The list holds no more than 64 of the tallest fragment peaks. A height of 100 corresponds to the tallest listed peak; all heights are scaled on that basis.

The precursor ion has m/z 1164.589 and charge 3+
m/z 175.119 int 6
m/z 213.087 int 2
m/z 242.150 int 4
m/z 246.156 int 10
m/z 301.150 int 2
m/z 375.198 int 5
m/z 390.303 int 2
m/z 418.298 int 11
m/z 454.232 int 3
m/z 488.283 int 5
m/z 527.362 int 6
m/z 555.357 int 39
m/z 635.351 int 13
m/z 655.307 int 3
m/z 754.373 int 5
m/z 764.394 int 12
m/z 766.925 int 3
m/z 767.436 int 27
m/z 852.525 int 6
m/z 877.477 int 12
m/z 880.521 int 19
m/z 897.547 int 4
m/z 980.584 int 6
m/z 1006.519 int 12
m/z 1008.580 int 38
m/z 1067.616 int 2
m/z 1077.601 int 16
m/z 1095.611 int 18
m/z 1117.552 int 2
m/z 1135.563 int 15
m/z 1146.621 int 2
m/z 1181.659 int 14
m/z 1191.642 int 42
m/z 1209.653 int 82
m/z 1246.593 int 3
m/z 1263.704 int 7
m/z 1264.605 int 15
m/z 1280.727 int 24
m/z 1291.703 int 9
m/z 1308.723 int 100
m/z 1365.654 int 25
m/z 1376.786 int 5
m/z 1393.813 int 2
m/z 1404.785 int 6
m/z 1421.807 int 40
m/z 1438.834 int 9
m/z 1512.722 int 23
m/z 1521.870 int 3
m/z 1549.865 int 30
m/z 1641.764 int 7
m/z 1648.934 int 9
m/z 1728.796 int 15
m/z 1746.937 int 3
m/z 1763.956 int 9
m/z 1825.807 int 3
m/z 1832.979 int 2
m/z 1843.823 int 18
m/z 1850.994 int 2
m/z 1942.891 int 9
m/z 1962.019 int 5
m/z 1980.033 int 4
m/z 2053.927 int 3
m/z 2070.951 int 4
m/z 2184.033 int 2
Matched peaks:
m/z 175.119: y1
m/z 246.156: y2
m/z 375.198: y3
m/z 488.283: y4
m/z 635.351: y5
m/z 764.394: y6
m/z 877.477: y7
m/z 1006.519: y8
m/z 1135.563: y9
m/z 1264.605: y10
m/z 1365.654: y11
m/z 1512.722: y12
m/z 1641.764: y13
m/z 1728.796: y14
m/z 1843.823: y15
m/z 1942.891: y16
m/z 2070.951: y17
m/z 2184.033: y18
m/z 418.298: b1
m/z 555.357: b2
m/z 767.436: b4
m/z 880.521: b5
m/z 1008.580: b6
m/z 1095.611: b7
m/z 1209.653: b8
m/z 1308.723: b9
m/z 1421.807: b10
m/z 1549.865: b11
m/z 1648.934: b12
m/z 1763.956: b13
m/z 1850.994: b14
m/z 1980.033: b15
m/z 1117.552: y9-H2O
m/z 1246.593: y10-H2O
m/z 1825.807: y15-H2O
m/z 2053.927: y17-NH3
m/z 1077.601: b7-H2O
m/z 1191.642: b8-H2O
m/z 1291.703: b9-NH3
m/z 1404.785: b10-NH3
m/z 766.925: b11-NH3^2+
m/z 1746.937: b13-NH3
m/z 1832.979: b14-H2O
m/z 1962.019: b15-H2O
m/z 390.303: a1
m/z 527.362: a2
m/z 852.525: a5
m/z 980.584: a6
m/z 1067.616: a7
m/z 1181.659: a8
m/z 1280.727: a9
m/z 1393.813: a10
m/z 1521.870: a11
m/z 213.087: int PD
m/z 242.150: int LQ
m/z 301.150: int SNV
m/z 454.232: int PDLQ
m/z 655.307: int PDLQSN
Interpretation: (tmtpro)-LHPDLQSNVLQVDSEFTEEEIEFLEAR, 99%
Molecular formula: C148[13C]7H240N36[15N]2O53; Calculated monoisotopic mass: 3490.7428 Da; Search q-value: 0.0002; Observed mass: 3490.745 Da; Residues whose order the peaks leave open: P3-D4

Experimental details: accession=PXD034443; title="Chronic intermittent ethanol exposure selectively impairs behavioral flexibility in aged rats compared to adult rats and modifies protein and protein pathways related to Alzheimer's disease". Taxon: Rattus norvegicus. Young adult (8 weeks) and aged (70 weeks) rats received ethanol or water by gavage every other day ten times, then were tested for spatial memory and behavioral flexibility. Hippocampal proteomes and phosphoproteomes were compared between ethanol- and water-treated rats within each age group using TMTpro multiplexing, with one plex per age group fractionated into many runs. Conditions of this sample: material: hippocampus; time: aged (70 weeks old at start); tmt mix: ethanol gavage and water gavage rats; fraction: 14. The peptides result from digestion with trypsin. Instrument used: Q Exactive HF.